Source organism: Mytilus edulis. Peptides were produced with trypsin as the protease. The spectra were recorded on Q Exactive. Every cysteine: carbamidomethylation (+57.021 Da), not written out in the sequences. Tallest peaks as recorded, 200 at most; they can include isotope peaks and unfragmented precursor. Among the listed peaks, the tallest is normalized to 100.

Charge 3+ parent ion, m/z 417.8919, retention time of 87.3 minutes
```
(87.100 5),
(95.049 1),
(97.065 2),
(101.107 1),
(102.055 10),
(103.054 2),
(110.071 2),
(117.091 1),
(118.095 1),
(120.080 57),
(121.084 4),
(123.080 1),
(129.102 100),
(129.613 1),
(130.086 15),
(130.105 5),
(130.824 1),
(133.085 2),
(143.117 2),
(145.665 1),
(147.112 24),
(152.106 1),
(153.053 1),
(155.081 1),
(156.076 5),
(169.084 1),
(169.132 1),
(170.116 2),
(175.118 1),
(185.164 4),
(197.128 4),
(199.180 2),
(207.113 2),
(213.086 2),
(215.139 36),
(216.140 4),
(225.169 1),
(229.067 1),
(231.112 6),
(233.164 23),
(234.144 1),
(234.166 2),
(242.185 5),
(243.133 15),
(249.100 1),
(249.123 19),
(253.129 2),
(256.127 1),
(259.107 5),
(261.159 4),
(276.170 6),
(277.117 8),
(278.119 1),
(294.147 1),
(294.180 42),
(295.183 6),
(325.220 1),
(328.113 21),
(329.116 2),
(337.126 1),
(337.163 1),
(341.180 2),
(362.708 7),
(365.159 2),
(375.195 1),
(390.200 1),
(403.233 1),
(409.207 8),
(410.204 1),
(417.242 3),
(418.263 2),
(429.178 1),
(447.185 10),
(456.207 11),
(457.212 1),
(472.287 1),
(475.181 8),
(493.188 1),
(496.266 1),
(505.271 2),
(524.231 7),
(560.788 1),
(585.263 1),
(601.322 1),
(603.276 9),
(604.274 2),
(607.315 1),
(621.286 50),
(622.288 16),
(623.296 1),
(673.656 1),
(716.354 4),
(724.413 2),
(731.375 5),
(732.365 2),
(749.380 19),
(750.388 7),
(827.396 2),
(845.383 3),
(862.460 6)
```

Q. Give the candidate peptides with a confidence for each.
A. LEFIKPDDFK
Chance of being right: 99%
Other candidates: nothing close

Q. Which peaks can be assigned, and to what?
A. y1-H2O+ = 129.102, Imm-F = 120.080, y5+ = 621.286, y2+ = 294.180, a2+ = 215.139, y1+ = 147.112, int FI-CO = 233.164, int PDD = 328.113, int EF-CO = 249.123, y6+ = 749.380, y5+ isotope = 622.288, b2+ = 243.133, y1-NH3+ = 130.086, int KPDD = 456.207, Imm-E = 102.055, y5-H2O+ = 603.276, y3+ = 409.207, int EF = 277.117, int PDDF = 475.181, y4+ = 524.231, y6+ isotope = 750.388, y7+ = 862.460, y2+ isotope = 295.183, y2-H2O+ = 276.170, int IK = 242.185, y6-H2O+ = 731.375, int EF-H2O = 259.107, y1-H2O+ isotope = 130.105, a2+ isotope = 216.140, int FI = 261.159, Imm-F isotope = 121.084, int FI-CO isotope = 234.166, int PD = 213.086, y8++ = 505.271, int PDD isotope = 329.116, y5-H2O+ isotope = 604.274, int KPD = 341.180, Imm-K = 101.107, y6++ = 375.195, y5+ 2nd isotope = 623.296, int KPDD isotope = 457.212, y9-H2O++ = 560.788, b3+ = 390.200, int EF isotope = 278.119, y8-H2O++ = 496.266

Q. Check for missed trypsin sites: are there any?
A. None were missed.

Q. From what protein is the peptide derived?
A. 2-oxoisovalerate dehydrogenase subunit alpha (MEDL_18244, A0A8S3R720), residues 48 to 57 (other genes whose proteins hold it: 1).

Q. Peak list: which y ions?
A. y1, y2, y3, y4, y5, y6, y7 and y8.